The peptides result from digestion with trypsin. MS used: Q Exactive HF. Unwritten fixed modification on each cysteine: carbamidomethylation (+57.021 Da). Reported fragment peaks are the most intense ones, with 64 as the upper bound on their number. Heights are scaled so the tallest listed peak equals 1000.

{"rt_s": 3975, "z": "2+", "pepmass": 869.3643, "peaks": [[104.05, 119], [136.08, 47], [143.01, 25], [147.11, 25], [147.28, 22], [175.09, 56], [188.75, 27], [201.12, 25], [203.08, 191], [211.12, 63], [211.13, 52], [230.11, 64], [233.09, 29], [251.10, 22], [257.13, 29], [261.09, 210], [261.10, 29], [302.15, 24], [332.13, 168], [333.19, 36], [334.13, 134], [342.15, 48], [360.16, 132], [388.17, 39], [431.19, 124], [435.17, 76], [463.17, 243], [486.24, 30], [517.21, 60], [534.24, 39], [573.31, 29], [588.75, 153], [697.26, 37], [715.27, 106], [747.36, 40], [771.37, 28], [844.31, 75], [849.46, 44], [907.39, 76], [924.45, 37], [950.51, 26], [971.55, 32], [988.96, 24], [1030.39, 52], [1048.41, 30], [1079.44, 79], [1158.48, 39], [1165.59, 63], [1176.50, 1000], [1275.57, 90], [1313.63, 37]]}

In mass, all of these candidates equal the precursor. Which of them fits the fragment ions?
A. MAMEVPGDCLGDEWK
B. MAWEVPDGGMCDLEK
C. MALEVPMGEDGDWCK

A, i.e. MAMEVPGDCLGDEWK. A count of matched b and y ions gives 11 for A, 2 for B and 2 for C.

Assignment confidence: 99%
Ions assigned: {"Imm-M": 104.05, "y1": 147.11, "a2": 175.09, "b2": 203.08, "int. ME-CO": 233.09, "int. ME": 261.09, "int. AME": 332.13, "y2": 333.19, "b3": 334.13, "int. MEV-H2O": 342.15, "int. MEV": 360.16, "int. AMEV": 431.19, "a4": 435.17, "b4": 463.17, "y10²⁺": 588.75, "y6": 747.36, "y7": 907.39, "y9": 1079.44, "y10-H2O": 1158.48, "y10": 1176.50, "y11": 1275.57}